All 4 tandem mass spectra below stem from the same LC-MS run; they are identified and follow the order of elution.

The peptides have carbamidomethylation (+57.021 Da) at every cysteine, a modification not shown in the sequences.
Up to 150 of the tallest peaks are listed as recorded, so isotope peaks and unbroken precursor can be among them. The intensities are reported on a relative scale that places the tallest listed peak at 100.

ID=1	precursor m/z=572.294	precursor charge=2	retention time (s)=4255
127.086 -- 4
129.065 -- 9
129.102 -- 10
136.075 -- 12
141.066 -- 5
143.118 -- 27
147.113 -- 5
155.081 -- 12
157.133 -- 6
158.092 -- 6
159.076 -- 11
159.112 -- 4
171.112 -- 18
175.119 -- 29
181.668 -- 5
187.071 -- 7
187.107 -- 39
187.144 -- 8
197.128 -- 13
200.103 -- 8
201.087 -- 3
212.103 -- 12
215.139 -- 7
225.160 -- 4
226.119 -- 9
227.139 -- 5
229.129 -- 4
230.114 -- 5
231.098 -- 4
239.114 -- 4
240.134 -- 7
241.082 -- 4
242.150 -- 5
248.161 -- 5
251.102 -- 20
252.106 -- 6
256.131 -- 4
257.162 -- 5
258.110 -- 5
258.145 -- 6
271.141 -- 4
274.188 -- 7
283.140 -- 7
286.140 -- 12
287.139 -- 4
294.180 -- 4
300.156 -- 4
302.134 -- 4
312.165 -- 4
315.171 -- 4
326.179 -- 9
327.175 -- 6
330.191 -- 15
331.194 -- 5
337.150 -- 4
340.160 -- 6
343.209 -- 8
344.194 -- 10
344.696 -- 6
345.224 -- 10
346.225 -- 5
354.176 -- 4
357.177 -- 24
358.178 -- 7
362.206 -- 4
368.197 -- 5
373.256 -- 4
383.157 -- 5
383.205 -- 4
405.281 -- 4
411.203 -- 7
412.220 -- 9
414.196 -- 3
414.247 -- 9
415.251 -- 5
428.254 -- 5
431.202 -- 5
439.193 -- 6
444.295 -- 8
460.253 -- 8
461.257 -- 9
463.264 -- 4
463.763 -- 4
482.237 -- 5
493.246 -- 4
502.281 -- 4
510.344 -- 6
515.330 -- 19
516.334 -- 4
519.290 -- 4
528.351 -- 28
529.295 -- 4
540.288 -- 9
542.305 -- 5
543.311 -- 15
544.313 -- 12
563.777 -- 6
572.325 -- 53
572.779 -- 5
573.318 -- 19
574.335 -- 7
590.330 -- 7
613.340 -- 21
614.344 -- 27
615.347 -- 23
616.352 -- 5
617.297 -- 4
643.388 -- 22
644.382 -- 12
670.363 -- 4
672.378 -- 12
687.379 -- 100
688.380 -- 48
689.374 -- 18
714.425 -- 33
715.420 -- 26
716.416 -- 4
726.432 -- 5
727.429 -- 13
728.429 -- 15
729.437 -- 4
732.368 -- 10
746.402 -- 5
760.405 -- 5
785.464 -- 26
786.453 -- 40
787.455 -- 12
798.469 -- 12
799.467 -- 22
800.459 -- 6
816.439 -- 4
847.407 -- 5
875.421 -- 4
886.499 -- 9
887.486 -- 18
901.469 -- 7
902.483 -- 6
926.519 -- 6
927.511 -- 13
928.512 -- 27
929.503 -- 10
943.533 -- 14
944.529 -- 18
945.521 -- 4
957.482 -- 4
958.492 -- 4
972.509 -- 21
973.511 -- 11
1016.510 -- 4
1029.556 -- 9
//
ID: THEAPPVPGAPA
Match confidence: 90%
Other candidates: n/a
Elemental formula: C51H78N14O16
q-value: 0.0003
Taxon: Mycobacterium tuberculosis
Residues the ladder does not order: T1-H2, E3-A4, P5-V7, P11-A12
Marked peaks: 187.107 [y2], 239.114 [b2], 240.134 [y3-H2O], 258.145 [y3], 315.171 [y4], 340.160 [a3], 412.220 [y5], 439.193 [b4], 563.777 [prec-NH3 2+], 732.368 [b7], 957.482 [b10], 958.492 [b10 M+1]
Further peaks fit a co-eluting peptide: LTEALAQAPAR (2+), giving 175.119 [y1], 215.139 [b2], 343.209 [y3], 414.247 [y4], 542.305 [y5], 613.340 [y6]

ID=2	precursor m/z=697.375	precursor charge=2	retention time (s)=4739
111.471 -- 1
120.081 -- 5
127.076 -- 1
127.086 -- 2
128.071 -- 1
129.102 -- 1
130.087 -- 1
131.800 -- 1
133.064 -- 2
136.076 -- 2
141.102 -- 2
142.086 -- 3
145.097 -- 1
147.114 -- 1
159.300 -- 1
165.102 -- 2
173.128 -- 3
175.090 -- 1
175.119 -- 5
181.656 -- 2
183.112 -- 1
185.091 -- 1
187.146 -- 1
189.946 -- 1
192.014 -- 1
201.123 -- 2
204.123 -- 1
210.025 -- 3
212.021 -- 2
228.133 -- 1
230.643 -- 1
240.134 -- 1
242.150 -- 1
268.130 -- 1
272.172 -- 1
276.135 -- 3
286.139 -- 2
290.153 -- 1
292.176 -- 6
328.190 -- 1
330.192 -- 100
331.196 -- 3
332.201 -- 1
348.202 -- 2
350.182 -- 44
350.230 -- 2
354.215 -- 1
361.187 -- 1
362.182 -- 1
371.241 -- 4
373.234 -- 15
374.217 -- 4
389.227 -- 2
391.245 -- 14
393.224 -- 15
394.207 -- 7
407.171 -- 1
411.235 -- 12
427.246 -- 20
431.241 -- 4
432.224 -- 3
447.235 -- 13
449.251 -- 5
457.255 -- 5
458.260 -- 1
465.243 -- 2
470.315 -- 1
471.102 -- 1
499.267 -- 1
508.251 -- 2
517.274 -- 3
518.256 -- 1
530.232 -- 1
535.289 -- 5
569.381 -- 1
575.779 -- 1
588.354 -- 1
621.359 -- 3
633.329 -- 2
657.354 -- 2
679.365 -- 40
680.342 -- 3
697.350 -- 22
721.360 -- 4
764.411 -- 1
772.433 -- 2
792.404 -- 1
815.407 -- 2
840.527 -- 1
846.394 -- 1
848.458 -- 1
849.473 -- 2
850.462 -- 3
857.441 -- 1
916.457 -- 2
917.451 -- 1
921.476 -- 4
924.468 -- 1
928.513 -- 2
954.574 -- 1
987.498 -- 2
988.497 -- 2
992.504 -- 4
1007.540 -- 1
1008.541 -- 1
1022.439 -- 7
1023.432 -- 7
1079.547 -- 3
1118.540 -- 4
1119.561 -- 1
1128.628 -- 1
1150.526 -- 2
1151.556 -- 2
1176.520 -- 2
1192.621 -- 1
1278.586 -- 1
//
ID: (pyro)-QGPSSNSALVVPVR
Match confidence: 90%
Other candidates: n/a
Elemental formula: C60H100N18O20
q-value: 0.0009
Taxon: Mycobacterium tuberculosis
Residues the ladder does not order: Q1-P3, S7-L9, P12-V13
Marked peaks: 175.119 [y1], 354.215 [y3-NH3], 371.241 [y3], 470.315 [y4], 569.381 [y5], 840.527 [y8], 954.574 [y9], 1128.628 [y11]

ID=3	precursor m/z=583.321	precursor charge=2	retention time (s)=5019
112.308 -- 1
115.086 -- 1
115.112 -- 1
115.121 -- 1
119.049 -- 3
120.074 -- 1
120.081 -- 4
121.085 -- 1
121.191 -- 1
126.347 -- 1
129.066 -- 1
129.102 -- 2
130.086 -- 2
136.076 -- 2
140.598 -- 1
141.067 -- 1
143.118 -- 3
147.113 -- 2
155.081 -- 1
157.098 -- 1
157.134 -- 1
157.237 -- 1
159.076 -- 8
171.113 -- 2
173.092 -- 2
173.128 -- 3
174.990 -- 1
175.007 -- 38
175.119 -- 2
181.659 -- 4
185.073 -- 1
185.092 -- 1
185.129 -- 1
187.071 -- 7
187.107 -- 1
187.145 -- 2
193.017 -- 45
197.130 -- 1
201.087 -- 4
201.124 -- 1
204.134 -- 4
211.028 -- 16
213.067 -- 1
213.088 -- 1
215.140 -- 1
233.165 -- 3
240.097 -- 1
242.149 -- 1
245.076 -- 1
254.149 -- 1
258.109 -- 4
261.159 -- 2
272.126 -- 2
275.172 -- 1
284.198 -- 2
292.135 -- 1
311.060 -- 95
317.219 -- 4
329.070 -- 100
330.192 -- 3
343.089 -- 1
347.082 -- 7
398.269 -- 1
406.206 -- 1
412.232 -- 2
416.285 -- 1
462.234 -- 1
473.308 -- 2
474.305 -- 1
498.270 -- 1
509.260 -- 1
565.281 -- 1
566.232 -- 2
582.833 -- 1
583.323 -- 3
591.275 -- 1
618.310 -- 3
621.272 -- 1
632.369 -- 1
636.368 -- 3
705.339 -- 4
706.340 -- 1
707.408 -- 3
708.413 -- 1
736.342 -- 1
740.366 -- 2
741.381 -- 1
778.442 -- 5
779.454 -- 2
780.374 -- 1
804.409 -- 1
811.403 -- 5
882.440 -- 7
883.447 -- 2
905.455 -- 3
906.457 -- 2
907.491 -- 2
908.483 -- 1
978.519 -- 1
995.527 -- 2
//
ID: VAIAAEQAHGAK
Match confidence: 90%
Other candidates: n/a
Elemental formula: C50H84N16O16
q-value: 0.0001
Taxon: Mycobacterium tuberculosis
Residues the ladder does not order: V1-A2, E6-A8, G10-A11
Marked peaks: 129.102 [y1-H2O], 130.086 [y1-NH3], 143.118 [a2], 147.113 [y1], 171.113 [b2], 201.124 [y2-NH3], 275.172 [y3], 284.198 [b3], 406.206 [y8 2+], 412.232 [y4], 498.270 [y10 2+], 583.323 [prec 2+], 740.366 [y7], 811.403 [y8], 882.440 [y9], 883.447 [y9 M+1], 978.519 [y10-NH3], 995.527 [y10]
Further peaks fit a co-eluting peptide: DAAEAAYGVIGK (2+), giving 187.071 [b2], 204.134 [y2], 258.109 [b3], 317.219 [y3], 416.285 [y4], 473.308 [y5], 636.368 [y6], 707.408 [y7], 778.442 [y8], 907.491 [y9]

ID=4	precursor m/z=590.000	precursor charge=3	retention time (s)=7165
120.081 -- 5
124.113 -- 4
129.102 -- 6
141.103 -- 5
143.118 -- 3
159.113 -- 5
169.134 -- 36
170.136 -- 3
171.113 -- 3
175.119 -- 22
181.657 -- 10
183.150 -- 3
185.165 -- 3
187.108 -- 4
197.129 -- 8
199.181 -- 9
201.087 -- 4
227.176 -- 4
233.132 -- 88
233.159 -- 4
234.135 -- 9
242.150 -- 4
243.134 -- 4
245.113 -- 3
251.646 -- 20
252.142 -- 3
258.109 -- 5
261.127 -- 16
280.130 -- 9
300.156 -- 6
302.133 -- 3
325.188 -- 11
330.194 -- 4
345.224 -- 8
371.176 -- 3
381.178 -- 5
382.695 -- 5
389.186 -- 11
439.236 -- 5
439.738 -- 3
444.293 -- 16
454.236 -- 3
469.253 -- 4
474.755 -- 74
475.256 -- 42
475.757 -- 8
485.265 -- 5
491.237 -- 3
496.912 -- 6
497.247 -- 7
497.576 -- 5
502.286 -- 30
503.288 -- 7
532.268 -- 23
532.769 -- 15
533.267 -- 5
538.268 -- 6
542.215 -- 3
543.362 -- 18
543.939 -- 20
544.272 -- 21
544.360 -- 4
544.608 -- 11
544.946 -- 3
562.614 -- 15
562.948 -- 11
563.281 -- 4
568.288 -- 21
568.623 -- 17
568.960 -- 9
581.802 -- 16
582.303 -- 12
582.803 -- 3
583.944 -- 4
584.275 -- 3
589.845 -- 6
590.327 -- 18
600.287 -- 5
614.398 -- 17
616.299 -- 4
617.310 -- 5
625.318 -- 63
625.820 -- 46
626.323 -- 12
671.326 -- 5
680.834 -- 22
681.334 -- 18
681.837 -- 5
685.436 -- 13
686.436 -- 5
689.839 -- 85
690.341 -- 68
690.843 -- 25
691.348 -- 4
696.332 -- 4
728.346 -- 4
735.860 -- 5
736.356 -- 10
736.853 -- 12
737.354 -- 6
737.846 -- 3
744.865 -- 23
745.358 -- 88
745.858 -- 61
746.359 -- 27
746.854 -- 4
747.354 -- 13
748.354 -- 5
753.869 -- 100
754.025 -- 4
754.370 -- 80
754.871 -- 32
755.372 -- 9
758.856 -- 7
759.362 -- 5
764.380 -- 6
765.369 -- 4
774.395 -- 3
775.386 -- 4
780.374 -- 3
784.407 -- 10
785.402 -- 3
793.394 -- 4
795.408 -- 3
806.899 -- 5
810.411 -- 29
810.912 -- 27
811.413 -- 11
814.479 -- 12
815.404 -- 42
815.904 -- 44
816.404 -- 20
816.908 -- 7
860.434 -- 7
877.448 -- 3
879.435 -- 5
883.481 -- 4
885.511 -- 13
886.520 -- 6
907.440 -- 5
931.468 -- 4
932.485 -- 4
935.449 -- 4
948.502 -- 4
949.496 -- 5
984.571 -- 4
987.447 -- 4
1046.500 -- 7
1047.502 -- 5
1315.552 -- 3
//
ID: LIIEDEAVAEAAVVAVR
Match confidence: 90%
Other candidates: n/a
Elemental formula: C78H134N20O26
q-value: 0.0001
Taxon: Mycobacterium tuberculosis
Residues the ladder does not order: I3-A7, A15-V16
Marked peaks: 175.119 [y1], 199.181 [a2], 227.176 [b2], 345.224 [y3], 444.293 [y4], 543.362 [y5], 614.398 [y6], 685.436 [y7], 686.436 [y7 M+1], 784.407 [b7], 814.479 [y8], 883.481 [b8], 885.511 [y9], 886.520 [y9 M+1]
Further peaks fit a co-eluting peptide: M(ox)LQESVDALFDNGRR (3+), giving 261.127 [b2], 389.186 [b3], 502.286 [y4], 617.310 [y5], 764.380 [y6], 948.502 [y8]

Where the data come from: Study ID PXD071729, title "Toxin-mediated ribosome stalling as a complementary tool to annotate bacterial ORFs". Material from Mycobacterium tuberculosis H37Rv was analysed. Proteins were cut into peptides with trypsin. Measurements were performed with Orbitrap Eclipse as the instrument.